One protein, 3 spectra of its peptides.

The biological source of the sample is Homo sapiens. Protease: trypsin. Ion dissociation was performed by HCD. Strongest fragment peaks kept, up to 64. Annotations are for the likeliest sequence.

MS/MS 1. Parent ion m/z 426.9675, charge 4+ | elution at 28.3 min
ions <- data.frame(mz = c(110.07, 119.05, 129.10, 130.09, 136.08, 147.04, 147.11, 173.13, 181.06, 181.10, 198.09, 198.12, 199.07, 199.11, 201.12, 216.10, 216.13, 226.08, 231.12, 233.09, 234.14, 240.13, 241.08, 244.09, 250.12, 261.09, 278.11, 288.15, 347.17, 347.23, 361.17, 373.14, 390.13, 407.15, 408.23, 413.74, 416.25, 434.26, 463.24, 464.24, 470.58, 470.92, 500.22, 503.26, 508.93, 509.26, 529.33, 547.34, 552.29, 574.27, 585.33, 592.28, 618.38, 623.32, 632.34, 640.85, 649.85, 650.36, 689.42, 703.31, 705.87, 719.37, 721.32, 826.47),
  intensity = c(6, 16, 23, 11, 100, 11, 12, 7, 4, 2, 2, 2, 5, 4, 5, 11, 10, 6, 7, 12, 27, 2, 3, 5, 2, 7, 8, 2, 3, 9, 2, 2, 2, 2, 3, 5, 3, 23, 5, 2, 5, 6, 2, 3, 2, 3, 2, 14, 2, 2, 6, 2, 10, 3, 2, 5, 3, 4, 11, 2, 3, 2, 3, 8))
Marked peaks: Imm-H (110.07), y(1)-H2O (129.10), y(1)-NH3 (130.09), Imm-Y (136.08), y(1) (147.11), LS-CO internal (173.13), SQ-H2O internal (198.09), LS internal (201.12), SQ internal (216.10), y(2)-H2O (216.13), NE-H2O internal (226.08), y(2) (234.14), NE internal (244.09), a(2) (250.12), b(2)-NH3 (261.09), b(2) (278.11), SLS internal (288.15), y(3) (347.23), NEE internal (373.14), b(3)-NH3 (390.13), b(3) (407.15), KHAA internal (408.23), y(8)²⁺ (413.74), y(4)-H2O (416.25), y(4) (434.26), y(5)-H2O (529.33), y(5) (547.34), y(11)²⁺ (585.33), y(6) (618.38), y(12)-H2O²⁺ (640.85), y(12)²⁺ (649.85), y(12)²⁺ isotope (650.36), y(7) (689.42), y(8) (826.47)
Assignment: YNEESQKHAALSLSK [near certain, 99%]

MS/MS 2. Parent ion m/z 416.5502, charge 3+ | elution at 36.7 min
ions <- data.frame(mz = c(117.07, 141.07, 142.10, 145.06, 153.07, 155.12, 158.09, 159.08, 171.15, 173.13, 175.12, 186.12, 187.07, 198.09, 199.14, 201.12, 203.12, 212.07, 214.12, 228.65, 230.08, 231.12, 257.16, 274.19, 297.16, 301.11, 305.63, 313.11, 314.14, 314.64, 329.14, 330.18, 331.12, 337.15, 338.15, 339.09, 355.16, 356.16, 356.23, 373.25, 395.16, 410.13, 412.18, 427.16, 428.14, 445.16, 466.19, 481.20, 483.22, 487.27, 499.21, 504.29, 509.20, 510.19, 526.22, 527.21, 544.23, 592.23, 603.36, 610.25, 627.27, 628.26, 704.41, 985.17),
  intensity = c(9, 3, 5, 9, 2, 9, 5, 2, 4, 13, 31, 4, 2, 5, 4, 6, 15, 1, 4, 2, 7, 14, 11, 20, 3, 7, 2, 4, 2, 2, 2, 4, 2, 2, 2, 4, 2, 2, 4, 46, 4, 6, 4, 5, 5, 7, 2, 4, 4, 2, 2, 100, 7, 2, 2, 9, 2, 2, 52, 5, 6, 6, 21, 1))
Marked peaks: a(2) (117.07), SA-H2O internal (141.07), b(2) (145.06), y(1)-NH3 (158.09), SA internal (159.08), VV-CO internal (171.15), VT-CO internal (173.13), y(1) (175.12), NV-CO internal (186.12), AD internal (187.07), b(3)-H2O (198.09), VV internal (199.14), VT internal (201.12), VM-CO internal (203.12), NV internal (214.12), DN internal (230.08), VM internal (231.12), y(2)-NH3 (257.16), y(2) (274.19), ADN internal (301.11), b(4)-H2O (313.11), DNV internal (329.14), VMV internal (330.18), b(4) (331.12), y(3)-NH3 (356.23), y(3) (373.25), b(5)-H2O (427.16), b(5)-NH3 (428.14), b(5) (445.16), y(4)-NH3 (487.27), y(4) (504.29), b(6)-H2O (526.22), b(6)-NH3 (527.21), b(6) (544.23), y(5) (603.36), b(7)-H2O (627.27), y(6) (704.41)
Assignment: GSADNVTVMVVR [near certain, 99%]

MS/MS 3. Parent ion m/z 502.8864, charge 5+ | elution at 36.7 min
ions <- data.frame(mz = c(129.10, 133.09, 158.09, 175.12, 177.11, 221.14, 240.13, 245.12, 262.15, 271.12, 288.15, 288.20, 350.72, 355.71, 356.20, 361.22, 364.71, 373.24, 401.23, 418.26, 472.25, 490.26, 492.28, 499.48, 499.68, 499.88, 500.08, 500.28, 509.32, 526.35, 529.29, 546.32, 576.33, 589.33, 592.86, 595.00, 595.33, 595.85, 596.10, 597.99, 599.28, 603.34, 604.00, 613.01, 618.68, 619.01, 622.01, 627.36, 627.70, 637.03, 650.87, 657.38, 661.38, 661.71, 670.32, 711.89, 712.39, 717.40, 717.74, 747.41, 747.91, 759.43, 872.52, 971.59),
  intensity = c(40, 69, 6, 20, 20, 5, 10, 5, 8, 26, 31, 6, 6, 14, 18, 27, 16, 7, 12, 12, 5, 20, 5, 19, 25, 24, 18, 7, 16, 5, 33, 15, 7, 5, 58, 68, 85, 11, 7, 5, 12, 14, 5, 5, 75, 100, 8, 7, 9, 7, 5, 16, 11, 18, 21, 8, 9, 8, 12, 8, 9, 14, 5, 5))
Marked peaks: y(1)-NH3 (158.09), y(1) (175.12), y(2)-NH3 (245.12), y(2) (262.15), b(2)-NH3 (271.12), b(2) (288.15), b(6)-H2O²⁺ (355.71), b(6)-NH3²⁺ (356.20), y(3) (361.22), b(6)²⁺ (364.71), a(3) (373.24), b(3) (401.23), y(4)-H2O (472.25), y(4) (490.26), parent-NH3⁵⁺ (499.48), parent-NH3⁵⁺ isotope (499.68), parent-NH3⁵⁺ 2nd isotope (499.88), parent-NH3⁵⁺ 3rd isotope (500.08), b(4) (529.29), y(11)²⁺ (592.86), y(17)³⁺ (595.00), y(17)³⁺ isotope (595.33), y(5) (603.34), y(18)³⁺ (618.68), y(18)³⁺ isotope (619.01), b(5) (657.38), y(19)³⁺ (661.38), y(19)³⁺ isotope (661.71), b(20)³⁺ (717.40), b(20)³⁺ isotope (717.74), y(7) (759.43), y(8) (872.52), y(9) (971.59)
Assignment: MRIQKAGGNVRDGRVLGVLEVSR [near certain, 99%]

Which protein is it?
Integrin-linked kinase-associated serine/threonine phosphatase 2C (ILKAP, Q9H0C8).

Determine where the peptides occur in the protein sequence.
YNEESQKHAALSLSK (244-258), MRIQKAGGNVRDGRVLGVLEVSR (269-291), GSADNVTVMVVR (378-389).

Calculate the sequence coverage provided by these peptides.
Coverage 13% (50/392 residues).